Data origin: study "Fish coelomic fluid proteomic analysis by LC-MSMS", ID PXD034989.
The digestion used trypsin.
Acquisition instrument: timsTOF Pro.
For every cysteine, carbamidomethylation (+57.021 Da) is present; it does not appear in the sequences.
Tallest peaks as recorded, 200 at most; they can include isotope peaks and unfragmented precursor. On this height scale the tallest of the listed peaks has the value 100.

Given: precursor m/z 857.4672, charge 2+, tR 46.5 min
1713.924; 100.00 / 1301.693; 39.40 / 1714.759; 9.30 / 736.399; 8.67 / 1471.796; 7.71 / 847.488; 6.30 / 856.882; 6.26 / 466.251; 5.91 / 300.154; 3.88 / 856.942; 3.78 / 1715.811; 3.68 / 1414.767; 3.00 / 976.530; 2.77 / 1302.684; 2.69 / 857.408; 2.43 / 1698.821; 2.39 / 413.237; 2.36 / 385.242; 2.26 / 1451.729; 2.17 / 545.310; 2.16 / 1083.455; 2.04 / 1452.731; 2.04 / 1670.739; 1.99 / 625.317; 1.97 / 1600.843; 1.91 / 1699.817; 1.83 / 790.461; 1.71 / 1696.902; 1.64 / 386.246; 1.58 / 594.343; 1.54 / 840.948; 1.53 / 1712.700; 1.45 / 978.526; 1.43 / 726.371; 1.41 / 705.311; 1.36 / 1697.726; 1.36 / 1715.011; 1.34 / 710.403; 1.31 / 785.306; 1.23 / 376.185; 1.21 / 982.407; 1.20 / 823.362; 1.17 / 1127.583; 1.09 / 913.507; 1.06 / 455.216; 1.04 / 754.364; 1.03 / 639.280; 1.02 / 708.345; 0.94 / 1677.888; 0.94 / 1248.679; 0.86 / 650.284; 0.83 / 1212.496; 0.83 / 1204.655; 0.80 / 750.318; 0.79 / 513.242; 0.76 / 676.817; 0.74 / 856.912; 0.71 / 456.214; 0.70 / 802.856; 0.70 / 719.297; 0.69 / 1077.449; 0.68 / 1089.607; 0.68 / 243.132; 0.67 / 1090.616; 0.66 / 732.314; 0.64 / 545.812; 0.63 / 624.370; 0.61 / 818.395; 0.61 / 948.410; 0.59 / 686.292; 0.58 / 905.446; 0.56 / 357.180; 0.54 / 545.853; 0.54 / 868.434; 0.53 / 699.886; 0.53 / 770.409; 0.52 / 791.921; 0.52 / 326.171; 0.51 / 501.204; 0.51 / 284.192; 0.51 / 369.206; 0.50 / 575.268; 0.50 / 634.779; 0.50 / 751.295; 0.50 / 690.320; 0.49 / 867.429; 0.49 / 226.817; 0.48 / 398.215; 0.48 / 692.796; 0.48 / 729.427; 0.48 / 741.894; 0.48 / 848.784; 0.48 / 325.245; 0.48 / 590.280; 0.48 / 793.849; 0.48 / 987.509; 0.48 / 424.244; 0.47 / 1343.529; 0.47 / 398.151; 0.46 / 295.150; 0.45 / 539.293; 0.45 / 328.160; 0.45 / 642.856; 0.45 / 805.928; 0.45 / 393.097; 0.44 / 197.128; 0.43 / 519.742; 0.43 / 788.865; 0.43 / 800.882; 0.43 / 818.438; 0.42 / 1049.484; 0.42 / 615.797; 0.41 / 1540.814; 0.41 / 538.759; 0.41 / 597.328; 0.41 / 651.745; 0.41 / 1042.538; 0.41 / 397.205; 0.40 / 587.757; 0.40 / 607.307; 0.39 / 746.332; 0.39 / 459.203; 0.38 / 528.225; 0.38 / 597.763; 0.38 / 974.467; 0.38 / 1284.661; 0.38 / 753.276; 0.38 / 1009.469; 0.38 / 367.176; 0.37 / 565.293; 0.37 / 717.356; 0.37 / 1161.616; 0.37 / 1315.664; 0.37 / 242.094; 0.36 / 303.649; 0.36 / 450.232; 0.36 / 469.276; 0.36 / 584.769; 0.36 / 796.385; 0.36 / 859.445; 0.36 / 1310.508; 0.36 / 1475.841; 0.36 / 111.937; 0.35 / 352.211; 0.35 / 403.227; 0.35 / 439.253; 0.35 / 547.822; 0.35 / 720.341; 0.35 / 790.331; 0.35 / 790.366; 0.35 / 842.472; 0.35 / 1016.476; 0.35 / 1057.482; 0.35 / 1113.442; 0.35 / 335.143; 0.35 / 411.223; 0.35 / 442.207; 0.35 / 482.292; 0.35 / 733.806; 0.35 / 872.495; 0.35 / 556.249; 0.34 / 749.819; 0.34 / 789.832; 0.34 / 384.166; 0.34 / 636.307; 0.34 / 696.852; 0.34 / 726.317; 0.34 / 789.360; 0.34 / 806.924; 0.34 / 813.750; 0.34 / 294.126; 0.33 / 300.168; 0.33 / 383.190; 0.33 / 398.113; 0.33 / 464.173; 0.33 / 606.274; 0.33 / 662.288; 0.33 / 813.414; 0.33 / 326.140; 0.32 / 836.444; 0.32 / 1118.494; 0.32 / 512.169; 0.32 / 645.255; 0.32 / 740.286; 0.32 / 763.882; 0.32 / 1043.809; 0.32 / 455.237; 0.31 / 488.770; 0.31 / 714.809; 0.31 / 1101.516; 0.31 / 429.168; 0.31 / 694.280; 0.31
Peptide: IEGLPDIEGPVKPGHR
Posterior probability: 99%
Mods: none
Calculated mass: 1712.9210 Da
Precursor mass error: -0.7 ppm
Matched intensity: 62%
Backbone bonds with an ion: 12 of 15
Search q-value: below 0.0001
Measured neutral mass: 1712.920 Da
Order not shown by the fragments: P10-V11, P13-H15
Peak identities:
parent: 1713.924
y12: 1301.693
y14^2: 736.399
y14: 1471.796
y8: 847.488
y4: 466.251
b3: 300.154
y13: 1414.767
y9: 976.530
b4: 413.237
a4: 385.242
y10^2: 545.310
b6: 625.317
y15: 1600.843
y7: 790.461
y5: 594.343
b12: 1248.679
y11: 1204.655
y10: 1089.607
b2: 243.132
y10+i: 1090.616
y10^2+i: 545.812
b15^2: 770.409
y15-H2O^2: 791.921
LPD internal: 326.171
y8^2: 424.244
y2-NH3: 295.150
EGLP internal: 397.205
b6-H2O: 607.307
y12-NH3: 1284.661
LPDI internal: 439.253
GLPD internal: 383.190
y9^2: 488.770